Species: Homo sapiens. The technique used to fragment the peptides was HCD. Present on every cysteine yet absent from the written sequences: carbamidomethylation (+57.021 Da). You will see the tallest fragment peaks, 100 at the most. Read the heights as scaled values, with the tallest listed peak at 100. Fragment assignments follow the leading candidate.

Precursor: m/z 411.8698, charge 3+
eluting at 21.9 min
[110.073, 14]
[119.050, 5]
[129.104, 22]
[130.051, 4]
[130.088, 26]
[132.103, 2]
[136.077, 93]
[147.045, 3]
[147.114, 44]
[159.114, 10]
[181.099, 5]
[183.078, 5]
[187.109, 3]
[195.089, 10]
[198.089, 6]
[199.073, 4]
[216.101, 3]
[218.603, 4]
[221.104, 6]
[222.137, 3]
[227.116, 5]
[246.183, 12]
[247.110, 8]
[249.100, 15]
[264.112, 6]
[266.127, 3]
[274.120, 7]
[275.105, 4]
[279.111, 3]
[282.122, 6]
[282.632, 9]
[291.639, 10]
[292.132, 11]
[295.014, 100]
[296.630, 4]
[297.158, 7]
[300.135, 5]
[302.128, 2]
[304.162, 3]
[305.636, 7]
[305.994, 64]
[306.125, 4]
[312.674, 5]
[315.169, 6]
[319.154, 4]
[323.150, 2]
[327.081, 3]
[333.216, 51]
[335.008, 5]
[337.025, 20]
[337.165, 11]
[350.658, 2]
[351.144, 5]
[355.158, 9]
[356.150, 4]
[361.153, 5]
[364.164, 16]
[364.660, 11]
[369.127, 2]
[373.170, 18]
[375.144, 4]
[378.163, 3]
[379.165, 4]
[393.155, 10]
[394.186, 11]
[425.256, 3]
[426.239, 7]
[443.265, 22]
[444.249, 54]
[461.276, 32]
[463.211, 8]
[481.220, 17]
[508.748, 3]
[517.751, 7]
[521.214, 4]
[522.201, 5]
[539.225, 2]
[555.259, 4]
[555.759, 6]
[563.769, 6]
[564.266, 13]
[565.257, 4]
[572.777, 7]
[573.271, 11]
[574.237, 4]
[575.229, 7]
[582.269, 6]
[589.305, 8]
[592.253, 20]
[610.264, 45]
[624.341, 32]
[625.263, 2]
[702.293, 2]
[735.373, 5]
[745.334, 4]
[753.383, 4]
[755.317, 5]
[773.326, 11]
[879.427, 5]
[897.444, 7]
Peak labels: 110.07 = Imm-H; 129.10 = y1-H2O; 130.09 = y1-NH3; 136.08 = Imm-Y; 147.11 = y1; 159.11 = internal-SV-CO; 183.08 = b2-NH3; 187.11 = internal-SV; 195.09 = internal-HG; 198.09 = internal-QS-H2O; 216.10 = internal-QS; 222.14 = y4-H2O 2+; 246.18 = y2; 264.11 = internal-HGS-H2O; 266.13 = internal-QH; 282.12 = internal-HGS; 292.13 = internal-YQ; 296.63 = b6-H2O 2+; 297.16 = internal-QSV-H2O; 304.16 = y5-NH3 2+; 305.64 = b6 2+; 312.67 = y5 2+; 315.17 = internal-QSV; 319.15 = b3-H2O; 323.15 = internal-QHG; 333.22 = y3; 337.17 = b3; 361.15 = internal-YQS-H2O; 378.16 = b7-H2O 2+; 379.17 = internal-YQS; 394.19 = b4; 443.27 = y4-H2O; 444.25 = y4-NH3; 461.28 = y4; 463.21 = b5-H2O; 481.22 = b5; 508.75 = y9-H2O 2+; 517.75 = y9 2+; 572.78 = y10-H2O 2+; 573.27 = y10-NH3 2+; 582.27 = a6; 592.25 = b6-H2O; 610.26 = b6; 624.34 = y5; 735.37 = y6-H2O; 745.33 = a7; 753.38 = y6; 755.32 = b7-H2O; 773.33 = b7; 879.43 = y8-H2O; 897.44 = y8
Matches: {"AQHGSEYQSVK": "very strong, 99%"}
Elemental formula: C52H80N16O19
Theoretical neutral mass: 1232.5786 Da
Observed mass: 1232.588 Da
Residues the ladder does not order: A1-Q2